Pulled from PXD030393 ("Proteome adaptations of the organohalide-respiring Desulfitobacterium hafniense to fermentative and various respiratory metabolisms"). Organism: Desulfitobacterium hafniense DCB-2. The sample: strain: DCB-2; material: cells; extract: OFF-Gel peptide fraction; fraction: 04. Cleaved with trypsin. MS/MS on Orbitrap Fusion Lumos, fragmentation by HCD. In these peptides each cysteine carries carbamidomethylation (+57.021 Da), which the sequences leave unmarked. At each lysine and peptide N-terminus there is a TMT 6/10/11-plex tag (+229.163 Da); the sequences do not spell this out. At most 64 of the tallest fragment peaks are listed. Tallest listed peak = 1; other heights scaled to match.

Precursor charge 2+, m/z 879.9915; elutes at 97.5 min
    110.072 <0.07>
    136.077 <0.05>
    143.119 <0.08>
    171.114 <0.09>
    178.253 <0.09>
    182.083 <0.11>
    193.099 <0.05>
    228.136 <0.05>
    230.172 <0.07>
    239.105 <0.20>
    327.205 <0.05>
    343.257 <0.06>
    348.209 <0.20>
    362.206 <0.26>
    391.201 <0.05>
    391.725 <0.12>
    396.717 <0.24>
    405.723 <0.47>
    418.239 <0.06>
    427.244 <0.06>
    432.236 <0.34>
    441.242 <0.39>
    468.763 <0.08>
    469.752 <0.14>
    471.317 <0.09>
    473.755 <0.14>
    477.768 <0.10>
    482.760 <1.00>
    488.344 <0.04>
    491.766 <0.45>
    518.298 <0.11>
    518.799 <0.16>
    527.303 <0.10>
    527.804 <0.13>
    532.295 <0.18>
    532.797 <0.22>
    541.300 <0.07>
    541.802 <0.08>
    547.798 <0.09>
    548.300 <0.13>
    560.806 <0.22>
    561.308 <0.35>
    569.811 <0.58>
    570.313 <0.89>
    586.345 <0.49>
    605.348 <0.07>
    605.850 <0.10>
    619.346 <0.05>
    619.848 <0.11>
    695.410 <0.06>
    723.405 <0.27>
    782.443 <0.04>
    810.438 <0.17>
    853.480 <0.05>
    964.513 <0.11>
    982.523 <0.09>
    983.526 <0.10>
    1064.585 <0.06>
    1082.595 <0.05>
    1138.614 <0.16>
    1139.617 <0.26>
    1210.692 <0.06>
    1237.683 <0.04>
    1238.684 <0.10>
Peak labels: 182.083 is y1 +Y, 239.105 is y2 +G, 343.257 is b1 +L, 471.317 is b2 +Q, 586.345 is b3 +D, 723.405 is b4 +H, 810.438 is b5 +S, 982.523 is b7 +AT, 491.766 is b7(2+), 541.300 is b8(2+) +V, 1138.614 is b9 +G, 569.811 is b9(2+), 1237.683 is b10 +V, 619.346 is b10(2+), 391.201 is y4-H2O, 964.513 is b7-H2O, 482.760 is b7-H2O(2+), 532.295 is b8-H2O(2+), 560.806 is b9-H2O(2+), 695.410 is a4, 782.443 is a5, 143.119 is internal IG-CO, 171.114 is internal IG, 228.136 is internal GLG, 327.205 is internal GVIG, 110.072 is Imm-H, 136.077 is Imm-Y, 230.172 is intact tag, 532.797 is b8-H2O(2+) iso1, 541.802 is b8(2+) iso1, 983.526 is b7 iso1
Top hit: LQDHSATVGVIGLGY
Match probability: 99%
Mods: only the fixed ones
Molecular formula: C76[13C]4H128N19[15N]O24
Calculated monoisotopic mass: 1757.9515 Da
Bonds covered: 11 of 14
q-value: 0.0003
From protein: Nucleotide sugar dehydrogenase (Dhaf_4504, B8FWK7)
Residues: 22-36
Precursor neutral mass: 1757.968 Da
Peptide ends: one end was not made by the enzyme